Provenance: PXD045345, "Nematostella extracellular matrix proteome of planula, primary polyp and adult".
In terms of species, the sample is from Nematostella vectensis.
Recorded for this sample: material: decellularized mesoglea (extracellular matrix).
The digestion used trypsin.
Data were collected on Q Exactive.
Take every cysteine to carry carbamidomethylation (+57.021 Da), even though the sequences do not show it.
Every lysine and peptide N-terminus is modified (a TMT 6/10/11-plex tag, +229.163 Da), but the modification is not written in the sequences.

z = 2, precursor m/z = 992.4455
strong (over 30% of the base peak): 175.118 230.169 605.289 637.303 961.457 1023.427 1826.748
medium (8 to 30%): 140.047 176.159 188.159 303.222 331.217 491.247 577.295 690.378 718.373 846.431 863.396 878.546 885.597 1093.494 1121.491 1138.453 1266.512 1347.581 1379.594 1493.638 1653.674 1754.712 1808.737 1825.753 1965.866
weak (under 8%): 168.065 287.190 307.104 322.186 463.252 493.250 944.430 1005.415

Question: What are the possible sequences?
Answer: TCNIQDCPEGSGNFR (very strong, 99%)

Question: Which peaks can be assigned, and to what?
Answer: 175.118 y1, 322.186 y2, 493.250 y4, 637.303 y6, 863.396 y8, 1023.427 y9, 1138.453 y10, 1266.512 y11, 1379.594 y12, 1493.638 y13, 1653.674 y14, 331.217 b1, 491.247 b2, 605.289 b3, 718.373 b4, 846.431 b5, 961.457 b6, 1121.491 b7, 1347.581 b9, 1005.415 y9-H2O, 944.430 b6-NH3, 303.222 a1, 463.252 a2, 577.295 a3, 690.378 a4, 1093.494 a7, 230.169 intact tag

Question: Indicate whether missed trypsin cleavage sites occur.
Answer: None.

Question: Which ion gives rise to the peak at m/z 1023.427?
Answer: The peak at m/z 1023.427 is y9: the last 9 residues (CPEGSGNFR), charge 1+.

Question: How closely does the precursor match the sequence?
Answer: Theoretical m/z 992.4462; mass error -0.7 ppm.

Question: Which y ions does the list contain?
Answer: y1, y2, y4, y6, y8, y9, y10, y11, y12, y13 and y14.